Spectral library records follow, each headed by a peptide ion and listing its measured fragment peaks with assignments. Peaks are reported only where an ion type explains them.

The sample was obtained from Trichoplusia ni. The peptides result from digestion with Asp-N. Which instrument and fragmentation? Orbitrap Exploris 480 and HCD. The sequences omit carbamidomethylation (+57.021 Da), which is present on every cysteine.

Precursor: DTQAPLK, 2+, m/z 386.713
```
[129.103, 215] <y1-18>
[130.087, 260] <y1-17>
[147.113, 404] <y1>
[189.087, 690] <a2>
[199.071, 337] <b2-18>
[217.083, 297] <b2>
[260.198, 234] <y2>
[357.251, 1000] <y3>
[428.287, 515] <y4>
[539.320, 415] <y5-17>
[556.349, 281] <y5>
```
Est. probability: 0.99